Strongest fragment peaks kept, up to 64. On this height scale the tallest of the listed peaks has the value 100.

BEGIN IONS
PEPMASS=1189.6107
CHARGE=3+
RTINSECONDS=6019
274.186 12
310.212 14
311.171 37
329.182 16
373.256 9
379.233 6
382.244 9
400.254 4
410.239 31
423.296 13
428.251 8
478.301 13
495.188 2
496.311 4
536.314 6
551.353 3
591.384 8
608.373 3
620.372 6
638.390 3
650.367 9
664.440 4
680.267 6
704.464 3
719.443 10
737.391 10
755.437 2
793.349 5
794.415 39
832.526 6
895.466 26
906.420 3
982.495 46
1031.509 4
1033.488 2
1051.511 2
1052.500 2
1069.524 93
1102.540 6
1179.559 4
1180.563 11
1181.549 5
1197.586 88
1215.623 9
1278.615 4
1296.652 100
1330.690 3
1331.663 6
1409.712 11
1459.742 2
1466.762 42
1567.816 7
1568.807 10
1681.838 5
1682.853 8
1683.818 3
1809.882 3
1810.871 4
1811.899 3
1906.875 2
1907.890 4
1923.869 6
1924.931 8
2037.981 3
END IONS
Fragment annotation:
1296.652 → y12
1069.524 → y10
1197.586 → y11
982.495 → y9
1466.762 → y14
794.415 → y7
311.171 → b3-H2O
410.239 → b4-H2O
895.466 → y8
329.182 → b3
310.212 → internal-VPL
423.296 → internal-PLVI
274.186 → y2
1180.563 → y11-NH3
1409.712 → y13
719.443 → b7-H2O
737.391 → y6
1568.807 → y15 isotope
373.256 → y3
650.367 → y5
1924.931 → y18
1682.853 → y16 isotope
428.251 → b4
1567.816 → y15
620.372 → b6-H2O
536.314 → y4
832.526 → b8-H2O
1681.838 → y16
1907.890 → y18-NH3
1810.871 → y17 isotope
400.254 → a4
1179.559 → y11-H2O
608.373 → internal-PLVIGQ
638.390 → b6
1809.882 → y17
2037.981 → y19
495.188 → internal-FM[Oxidation]EA
1051.511 → y10-H2O
1052.500 → y10-NH3
Candidate: IQSVPLVIGQFM[Oxidation]EAIDQNTGIVQSSTGSNYVVR - 99%
Calculated mass: 3565.8086 Da
Precursor mass error: +0.5 ppm
Bond coverage: 21 of 32
Source protein: 26S proteasome regulatory subunit 6B homolog (SMACR_03700, A0A8S9A389)
Location: 82-114
Organism: Sordaria macrospora
Precursor neutral mass: 3565.810 Da

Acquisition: The sample was taken from Sordaria macrospora. Conditions of this sample: strain: R19027 (wild type); genotype: wild type; genome: PRJNA391581; material: mycelium; time: 7 days; medium: BMM liquid medium; method: trypsin digestion, pH 8. Proteolysis was carried out with trypsin.